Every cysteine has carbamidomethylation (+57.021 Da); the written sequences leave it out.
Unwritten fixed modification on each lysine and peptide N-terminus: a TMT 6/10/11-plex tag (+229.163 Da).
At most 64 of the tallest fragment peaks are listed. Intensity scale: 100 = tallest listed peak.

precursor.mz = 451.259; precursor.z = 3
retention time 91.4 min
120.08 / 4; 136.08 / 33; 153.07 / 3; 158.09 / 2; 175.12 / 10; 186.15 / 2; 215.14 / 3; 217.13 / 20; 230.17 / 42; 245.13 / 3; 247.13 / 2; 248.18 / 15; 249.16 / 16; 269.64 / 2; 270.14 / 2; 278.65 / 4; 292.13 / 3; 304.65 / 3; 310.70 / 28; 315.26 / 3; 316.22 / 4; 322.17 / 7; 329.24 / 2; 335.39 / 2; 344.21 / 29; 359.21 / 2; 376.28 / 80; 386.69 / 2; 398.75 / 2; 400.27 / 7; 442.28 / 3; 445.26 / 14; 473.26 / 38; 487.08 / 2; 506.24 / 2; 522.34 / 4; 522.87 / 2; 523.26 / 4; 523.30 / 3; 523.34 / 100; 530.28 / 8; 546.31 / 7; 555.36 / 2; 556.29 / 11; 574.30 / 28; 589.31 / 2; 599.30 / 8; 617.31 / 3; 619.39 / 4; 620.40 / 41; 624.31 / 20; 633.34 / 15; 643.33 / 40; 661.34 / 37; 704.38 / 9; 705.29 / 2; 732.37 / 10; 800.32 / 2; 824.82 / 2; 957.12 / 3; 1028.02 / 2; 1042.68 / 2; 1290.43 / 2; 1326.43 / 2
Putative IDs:
  NETSAPFK (99%)
Mods: only the fixed ones
Molecular formula: C55[13C]8H100N12[15N]2O18
Intensity explained: 71%
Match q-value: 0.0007
Organism: Homo sapiens
Fragment annotation: imm(F) 120.08, internal PF-CO 217.13, whole tag 230.17, internal PF 245.13, y3++ 310.70, a1 316.22, b1 344.21, y1 376.28, b2 473.26, y2 523.34, a3 546.31, b3-H2O 556.29, b3 574.30, y3 620.40, a4 633.34, b4-H2O 643.33, b4 661.34, a5 704.38, b5 732.37

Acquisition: Species sampled: Homo sapiens. The proteins were cleaved with trypsin. Spectra were recorded on Q Exactive using HCD fragmentation.